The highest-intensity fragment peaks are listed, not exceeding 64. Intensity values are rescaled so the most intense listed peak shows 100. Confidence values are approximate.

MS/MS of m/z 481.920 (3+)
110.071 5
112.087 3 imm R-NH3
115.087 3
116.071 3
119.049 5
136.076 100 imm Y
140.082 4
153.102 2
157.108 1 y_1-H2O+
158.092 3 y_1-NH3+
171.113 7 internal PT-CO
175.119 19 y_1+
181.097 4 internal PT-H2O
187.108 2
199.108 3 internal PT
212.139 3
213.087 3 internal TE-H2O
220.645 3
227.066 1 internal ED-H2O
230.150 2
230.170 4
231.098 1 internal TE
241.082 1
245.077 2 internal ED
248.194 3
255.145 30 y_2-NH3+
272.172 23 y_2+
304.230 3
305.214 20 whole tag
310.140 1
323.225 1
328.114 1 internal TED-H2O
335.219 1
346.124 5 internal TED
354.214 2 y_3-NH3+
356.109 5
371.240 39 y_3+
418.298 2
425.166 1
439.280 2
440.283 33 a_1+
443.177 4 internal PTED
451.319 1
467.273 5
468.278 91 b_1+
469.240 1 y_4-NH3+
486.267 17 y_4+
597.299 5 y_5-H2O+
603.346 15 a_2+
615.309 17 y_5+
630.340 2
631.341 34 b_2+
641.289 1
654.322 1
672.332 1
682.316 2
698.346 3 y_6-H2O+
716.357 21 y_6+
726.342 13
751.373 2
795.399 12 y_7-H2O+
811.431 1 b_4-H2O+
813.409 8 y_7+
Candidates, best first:
1. [TMTpro]-YYPTEDVPR	99%
PTMs: a TMTpro tag on the N-terminus; Formula: C60[13C]7H99N13[15N]2O20; Theoretical neutral mass: 1442.7366 Da; Bond coverage: 8 of 8; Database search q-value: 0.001; Source protein: Large ribosomal subunit protein eL6 (RPL6, Q02878); Protein positions: 115-123

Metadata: Species of origin: Homo sapiens. Enzyme used for proteolysis: trypsin. Instrument: Orbitrap Exploris 480 (fragmentation by HCD).